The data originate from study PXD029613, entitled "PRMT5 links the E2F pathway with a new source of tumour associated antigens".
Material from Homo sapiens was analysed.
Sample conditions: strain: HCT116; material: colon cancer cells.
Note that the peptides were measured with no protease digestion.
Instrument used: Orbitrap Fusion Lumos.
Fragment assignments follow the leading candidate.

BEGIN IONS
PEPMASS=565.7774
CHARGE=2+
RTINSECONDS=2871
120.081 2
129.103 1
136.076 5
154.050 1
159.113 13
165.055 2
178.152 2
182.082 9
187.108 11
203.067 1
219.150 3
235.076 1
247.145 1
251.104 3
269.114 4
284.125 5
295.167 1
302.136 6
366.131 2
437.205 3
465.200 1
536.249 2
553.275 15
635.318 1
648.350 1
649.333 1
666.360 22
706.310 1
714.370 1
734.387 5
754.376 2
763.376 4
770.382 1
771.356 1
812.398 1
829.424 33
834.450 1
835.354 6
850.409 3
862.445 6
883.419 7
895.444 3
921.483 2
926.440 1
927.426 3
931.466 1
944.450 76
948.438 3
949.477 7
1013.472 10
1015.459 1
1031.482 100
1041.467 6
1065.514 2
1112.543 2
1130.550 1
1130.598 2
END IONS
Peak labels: y1 +Y (182.082) | y2 +S (269.114) | y4 +RQ (553.275) | y5 +L (666.360) | y6 +Y (829.424) | y7 +D (944.450) | y8 +S (1031.482) | b2 +VS (187.108) | b3 +D (302.136) | b4 +Y (465.200) | b6 +LR (734.387) | b7 +Q (862.445) | b8 +S (949.477) | y2-H2O (251.104) | y4-NH3 (536.249) | y5-H2O (648.350) | y5-NH3 (649.333) | y6-NH3 (812.398) | y7-H2O (926.440) | y7-NH3 (927.426) | y8-H2O (1013.472) | b3-H2O (284.125) | b8-H2O (931.466) | a2 (159.113) | a4 (437.205) | a7 (834.450) | a8 (921.483) | prec (1130.550) | SD internal (203.067) | SDY internal (366.131) | imm. Y (136.076)
Leading candidate: VSDYLRQSY (prob. 0.99)
PTMs: none
Mass error: -0.1 ppm
Share of listed intensity explained: 85%
Bonds covered: 8 of 8
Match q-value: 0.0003
Source protein: AT-rich interactive domain-containing protein 2 (ARID2, Q68CP9)
Residues: 138-146
Organism: Homo sapiens
Order not fixed by the main ion series: none